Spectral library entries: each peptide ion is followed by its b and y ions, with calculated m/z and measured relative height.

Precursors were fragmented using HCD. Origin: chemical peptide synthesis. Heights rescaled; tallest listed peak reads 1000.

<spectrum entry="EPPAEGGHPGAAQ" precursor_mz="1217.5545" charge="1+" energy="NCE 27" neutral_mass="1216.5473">
<mz_array>443.225 580.284 637.305 694.327 775.337 823.369 929.411 991.459 1000.448 1071.485 1088.512</mz_array>
<intensity_array>440 110 70 230 1000 70 60 420 150 310 660</intensity_array>
<ann>"y5" "y6" "y7" "y8" "b8" "y9" "b10" "y11" "b11" "b12" "y12"</ann>
</spectrum>

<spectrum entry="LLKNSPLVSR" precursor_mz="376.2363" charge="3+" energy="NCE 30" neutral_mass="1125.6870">
<mz_array>175.119 227.175 262.151 278.676 286.182 327.203 361.219 450.767 469.313 474.303 507.309 556.345 571.356 658.388 766.482 772.431</mz_array>
<intensity_array>220 60 310 40 100 70 1000 100 30 370 70 190 230 130 30 250</intensity_array>
<ann>"y1" "b2" "y2" "b5^2" "y5^2" "b6^2" "y3" "y8^2" "b4" "y4" "y9^2" "b5" "y5" "y6" "b7" "y7"</ann>
</spectrum>

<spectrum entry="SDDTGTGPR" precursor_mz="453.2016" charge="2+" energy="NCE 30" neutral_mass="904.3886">
<mz_array>175.119 203.066 272.172 318.093 329.193 419.141 430.241 487.262 588.310 703.337 818.364</mz_array>
<intensity_array>100 570 60 260 260 70 220 910 660 1000 140</intensity_array>
<ann>"y1" "b2" "y2" "b3" "y3" "b4" "y4" "y5" "y6" "y7" "y8"</ann>
</spectrum>

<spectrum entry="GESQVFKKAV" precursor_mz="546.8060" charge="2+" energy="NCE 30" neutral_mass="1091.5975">
<mz_array>118.086 187.071 189.123 274.103 317.218 402.162 410.258 445.313 452.748 453.774 488.267 501.230 518.295 592.382 648.299 691.450 776.394 819.509 904.489 906.541 975.526</mz_array>
<intensity_array>100 600 270 150 340 150 90 190 60 1000 640 150 100 500 70 350 30 60 150 210 30</intensity_array>
<ann>"y1" "b2" "y2" "b3" "y3" "b4" "y7^2" "y4" "b8^2" "y8^2" "b9^2" "b5" "y9^2" "y5" "b6" "y6" "b7" "y7" "b8" "y8" "b9"</ann>
</spectrum>

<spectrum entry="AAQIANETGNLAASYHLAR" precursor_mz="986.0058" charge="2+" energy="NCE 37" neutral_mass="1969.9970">
<mz_array>136.074 143.081 175.119 246.156 271.140 359.240 384.224 455.261 496.299 659.362 746.394 817.432 888.469 1001.553 1115.596 1172.617 1273.665 1402.707 1516.750 1587.787</mz_array>
<intensity_array>90 320 270 160 1000 110 130 80 180 140 240 280 370 160 150 360 430 180 290 310</intensity_array>
<ann>"Y immonium" "b2" "y1" "y2" "b3" "y3" "b4" "b5" "y4" "y5" "y6" "y7" "y8" "y9" "y10" "y11" "y12" "y13" "y14" "y15"</ann>
</spectrum>

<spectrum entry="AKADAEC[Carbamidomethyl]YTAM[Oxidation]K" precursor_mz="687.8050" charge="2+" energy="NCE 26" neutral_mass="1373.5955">
<mz_array>147.113 200.139 271.176 294.148 365.185 386.203 457.241 466.233 541.235 586.283 588.239 614.752 629.296 652.286 746.314 789.327 909.377 918.370 989.407 1010.425 1081.462 1104.434 1175.471 1228.497</mz_array>
<intensity_array>130 690 180 170 150 290 110 170 20 140 20 30 110 360 60 240 80 250 310 90 130 390 1000 100</intensity_array>
<ann>"y1" "b2" "b3" "y2" "y3" "b4" "b5" "y4" "b10^2" "b6" "y10^2" "b11^2" "y5" "y11^2" "b7" "y6" "b8" "y7" "y8" "b9" "b10" "y9" "y10" "b11"</ann>
</spectrum>

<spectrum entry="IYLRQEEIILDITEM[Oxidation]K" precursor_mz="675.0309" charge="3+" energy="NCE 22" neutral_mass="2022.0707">
<mz_array>277.155 423.191 433.220 466.745 489.762 523.287 524.238 546.305 579.830 636.372 637.323 675.347 693.885 750.427 752.349 800.951 865.434 873.969 932.484 955.501 978.518 1045.568 1158.652</mz_array>
<intensity_array>20 20 70 80 60 190 90 10 210 60 70 1000 110 10 260 30 230 60 80 20 80 210 80</intensity_array>
<ann>"b2" "y3" "y7^2" "b7^2" "y8^2" "b8^2" "y4" "y9^2" "b9^2" "b10^2" "y5" "y11^2" "b11^2" "b12^2" "y6" "b13^2" "y7" "y14^2" "b7" "y15^2" "y8" "b8" "b9"</ann>
</spectrum>

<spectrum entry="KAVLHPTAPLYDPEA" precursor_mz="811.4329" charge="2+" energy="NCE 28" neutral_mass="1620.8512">
<mz_array>219.098 299.208 316.150 412.292 431.177 458.274 514.816 549.351 594.241 596.348 646.404 653.861 702.388 747.451 766.909 804.377 818.488 915.541 1028.625 1073.515 1191.688 1306.715</mz_array>
<intensity_array>40 10 1000 40 180 40 50 360 20 20 20 190 60 30 100 90 210 10 120 70 190 410</intensity_array>
<ann>"y2" "b3" "y3" "b4" "y4" "b9^2" "b10^2" "b5" "y5" "b11^2" "b6" "b12^2" "b13^2" "b7" "b14^2" "y7" "b8" "b9" "b10" "y10" "b11" "b12"</ann>
</spectrum>

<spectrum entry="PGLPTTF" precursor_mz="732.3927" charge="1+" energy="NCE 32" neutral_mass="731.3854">
<mz_array>155.081 166.086 267.134 268.166 365.218 368.182 465.234 466.266 567.314 578.318</mz_array>
<intensity_array>290 100 400 270 110 70 1000 50 70 90</intensity_array>
<ann>"b2" "y1" "y2" "b3" "b4" "y3" "y4" "b5" "b6" "y5"</ann>
</spectrum>

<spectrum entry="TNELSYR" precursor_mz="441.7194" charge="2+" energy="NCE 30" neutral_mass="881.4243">
<mz_array>175.119 216.098 338.182 345.140 425.214 538.298 667.341 781.384</mz_array>
<intensity_array>230 380 130 120 1000 600 740 170</intensity_array>
<ann>"y1" "b2" "y2" "b3" "y3" "y4" "y5" "y6"</ann>
</spectrum>

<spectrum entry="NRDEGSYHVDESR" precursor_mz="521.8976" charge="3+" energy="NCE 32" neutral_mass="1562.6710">
<mz_array>175.119 262.151 271.151 330.141 371.678 386.178 391.194 453.209 480.202 496.725 506.221 515.221 525.236 529.736 572.242 587.250 589.757 605.289 647.271 651.771 659.274 695.287 725.321 742.348 822.338 905.411 959.397</mz_array>
<intensity_array>70 420 30 10 570 70 280 60 570 20 780 80 70 100 70 210 40 1000 50 120 290 20 10 210 760 10 40</intensity_array>
<ann>"y1" "y2" "b2" "b6^2" "y6^2" "b3" "y3" "y7^2" "b8^2" "y8^2" "y4" "b4" "y9^2" "b9^2" "b5" "b10^2" "y10^2" "y5" "y11^2" "b11^2" "b6" "b12^2" "y12^2" "y6" "b7" "y7" "b8"</ann>
</spectrum>